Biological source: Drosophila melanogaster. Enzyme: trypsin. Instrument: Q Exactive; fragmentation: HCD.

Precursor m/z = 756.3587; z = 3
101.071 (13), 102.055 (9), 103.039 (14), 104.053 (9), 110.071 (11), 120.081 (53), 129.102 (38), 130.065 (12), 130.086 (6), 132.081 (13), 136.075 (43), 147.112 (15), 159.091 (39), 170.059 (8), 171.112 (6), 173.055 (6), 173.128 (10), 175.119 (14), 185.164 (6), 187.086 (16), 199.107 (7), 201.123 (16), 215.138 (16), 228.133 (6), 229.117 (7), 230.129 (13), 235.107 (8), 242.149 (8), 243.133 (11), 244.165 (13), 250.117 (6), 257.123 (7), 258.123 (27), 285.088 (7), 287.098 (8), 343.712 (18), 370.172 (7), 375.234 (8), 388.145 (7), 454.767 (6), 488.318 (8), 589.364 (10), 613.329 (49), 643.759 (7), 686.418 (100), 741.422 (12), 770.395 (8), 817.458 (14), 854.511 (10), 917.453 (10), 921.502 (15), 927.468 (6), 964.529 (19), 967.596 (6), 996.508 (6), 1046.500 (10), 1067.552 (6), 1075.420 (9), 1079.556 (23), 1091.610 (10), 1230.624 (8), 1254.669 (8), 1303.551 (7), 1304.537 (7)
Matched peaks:
imm. E	102.055
imm. M	104.053
imm. F	120.081
imm. W	159.091
y1	175.119
y6++	343.712
y3	375.234
y4	488.318
y5	589.364
b11-NH3++	643.759
y6	686.418
y7	817.458
y16-NH3++	917.453
y8	964.529
b9	1075.420
y9	1079.556
b11	1303.551
Hits: {"WDDTKGEENIDFMPTILSR": "99%"}
Modifications: none
Elemental formula: C99H151N25O34S
Theoretical neutral mass: 2266.0576 Da
Error: -1.5 ppm
Bonds covered: 9 of 18
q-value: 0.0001
Taxon: Drosophila melanogaster
Order taken from the database: W1-N9, L17-S18